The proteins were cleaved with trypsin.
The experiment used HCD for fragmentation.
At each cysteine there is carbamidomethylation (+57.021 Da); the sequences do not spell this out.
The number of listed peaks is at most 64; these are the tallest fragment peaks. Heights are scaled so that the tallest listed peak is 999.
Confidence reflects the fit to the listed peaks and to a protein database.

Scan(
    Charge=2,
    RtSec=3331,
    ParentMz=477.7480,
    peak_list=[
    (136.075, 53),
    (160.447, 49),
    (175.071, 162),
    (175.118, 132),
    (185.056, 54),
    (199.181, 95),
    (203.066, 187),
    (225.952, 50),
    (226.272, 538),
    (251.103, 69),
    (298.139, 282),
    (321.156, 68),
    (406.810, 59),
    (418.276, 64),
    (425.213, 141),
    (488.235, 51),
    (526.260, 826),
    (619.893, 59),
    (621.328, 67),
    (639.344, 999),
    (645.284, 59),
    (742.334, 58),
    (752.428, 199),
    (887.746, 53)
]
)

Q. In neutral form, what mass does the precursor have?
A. It is 953.481 Da, since (m/z − 1.00728) × 2 gives that value.

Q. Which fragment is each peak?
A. 136.075 is imm Y, 175.071 is a2, 175.118 is y1, 185.056 is b2-H2O, 203.066 is b2, 251.103 is internal SY, 298.139 is b3-H2O, 321.156 is y2-NH3, 425.213 is y3, 526.260 is y4, 621.328 is y5-H2O, 639.344 is y5, 752.428 is y6

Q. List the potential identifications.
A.
#1 DSIITSYR (near certain)

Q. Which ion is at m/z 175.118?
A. mz=175.118; ion=y1; description=the last residue (R), charge 1+

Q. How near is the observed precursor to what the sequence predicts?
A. The m/z calculates to 477.7482, so the error is -0.4 ppm.